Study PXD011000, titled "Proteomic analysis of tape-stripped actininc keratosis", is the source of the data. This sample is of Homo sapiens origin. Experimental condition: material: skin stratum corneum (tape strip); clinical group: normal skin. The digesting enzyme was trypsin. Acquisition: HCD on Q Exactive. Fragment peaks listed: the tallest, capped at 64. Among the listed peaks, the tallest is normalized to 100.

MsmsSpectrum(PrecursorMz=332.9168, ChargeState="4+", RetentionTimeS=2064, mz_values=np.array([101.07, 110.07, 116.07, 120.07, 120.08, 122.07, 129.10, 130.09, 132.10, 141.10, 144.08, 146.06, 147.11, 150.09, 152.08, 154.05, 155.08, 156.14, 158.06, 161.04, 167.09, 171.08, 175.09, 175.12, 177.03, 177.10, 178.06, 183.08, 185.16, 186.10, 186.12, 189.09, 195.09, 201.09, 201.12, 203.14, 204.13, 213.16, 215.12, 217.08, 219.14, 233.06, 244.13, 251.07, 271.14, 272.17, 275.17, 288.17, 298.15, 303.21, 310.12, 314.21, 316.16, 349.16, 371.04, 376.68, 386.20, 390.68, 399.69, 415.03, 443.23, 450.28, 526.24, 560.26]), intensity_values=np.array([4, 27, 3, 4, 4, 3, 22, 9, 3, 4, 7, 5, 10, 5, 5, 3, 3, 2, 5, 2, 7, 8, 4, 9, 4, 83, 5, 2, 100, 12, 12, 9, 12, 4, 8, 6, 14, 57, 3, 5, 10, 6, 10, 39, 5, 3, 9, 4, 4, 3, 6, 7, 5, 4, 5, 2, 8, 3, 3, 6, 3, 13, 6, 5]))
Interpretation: GHDIHHTAGQAGK [99%]
Modified residues: none
Formula: C55H85N21O18
Calculated mass: 1327.6381 Da
Mass error: -0.0 ppm
Intensity explained: 24%
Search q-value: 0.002
Protein's organism: Homo sapiens
Specificity: one end was not made by the enzyme
Assignments:
immonium Q 101.07
immonium H 110.07
y1-H2O 129.10
y1-NH3 130.09
y1 147.11
a2 167.09
y2-H2O 186.12
b2 195.09
y2 204.13
y3 275.17
b3 310.12
b6++ 349.16
y8-NH3++ 376.68
y4-NH3 386.20
b7-H2O++ 390.68
b7++ 399.69
y5-NH3 443.23
b5 560.26